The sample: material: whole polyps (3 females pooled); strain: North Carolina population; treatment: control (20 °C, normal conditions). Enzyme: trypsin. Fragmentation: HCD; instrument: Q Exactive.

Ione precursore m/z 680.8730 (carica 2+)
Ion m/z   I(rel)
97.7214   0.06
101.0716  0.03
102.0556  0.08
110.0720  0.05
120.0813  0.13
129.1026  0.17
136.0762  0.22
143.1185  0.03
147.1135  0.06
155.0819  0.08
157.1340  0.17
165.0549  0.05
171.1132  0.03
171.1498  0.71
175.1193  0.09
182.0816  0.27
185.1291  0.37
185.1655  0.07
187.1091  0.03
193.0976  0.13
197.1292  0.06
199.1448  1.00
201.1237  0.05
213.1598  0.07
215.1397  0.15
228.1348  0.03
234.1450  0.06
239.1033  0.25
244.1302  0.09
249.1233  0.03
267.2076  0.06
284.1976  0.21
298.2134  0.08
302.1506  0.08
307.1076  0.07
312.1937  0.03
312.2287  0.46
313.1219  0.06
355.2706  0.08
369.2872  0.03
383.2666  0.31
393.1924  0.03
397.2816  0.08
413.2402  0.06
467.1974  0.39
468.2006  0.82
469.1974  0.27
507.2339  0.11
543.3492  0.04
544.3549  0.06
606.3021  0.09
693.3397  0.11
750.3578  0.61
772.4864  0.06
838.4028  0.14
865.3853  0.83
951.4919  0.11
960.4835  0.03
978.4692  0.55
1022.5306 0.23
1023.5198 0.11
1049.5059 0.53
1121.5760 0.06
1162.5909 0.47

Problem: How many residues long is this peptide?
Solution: 13 residues long.

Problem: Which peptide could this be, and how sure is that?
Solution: VVLALDGSVNSMR
Estimated probability: 0.99

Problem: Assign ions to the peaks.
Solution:
b2+: 199.14
y8+: 865.39
a2+: 171.15
y7+: 750.36
y9+: 978.47
y10+: 1049.51
y11+: 1162.59
b3+: 312.23
internal LA: 185.13
b4+: 383.27
internal VLA: 284.20
internal LA-CO: 157.13
y4+: 507.23
y6+: 693.34
y5+: 606.30
y1+: 175.12
internal GSV: 244.13
a4+: 355.27
internal VLAL: 397.28
internal LAL: 298.21
internal VL-CO: 185.17
internal VL: 213.16
internal LALD: 413.24
internal SV: 187.11
y3+: 393.19

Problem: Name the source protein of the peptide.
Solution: UspA domain-containing protein (NEMVEDRAFT_v1g244537, A7SDN9), residues 12 to 24.

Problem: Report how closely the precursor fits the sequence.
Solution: We calculate m/z 680.8663, so the error is +9.8 ppm.

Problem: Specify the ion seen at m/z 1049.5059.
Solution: m/z 1049.5059 = y10+; the last 10 residues (ALDGSVNSMR), charge 1+.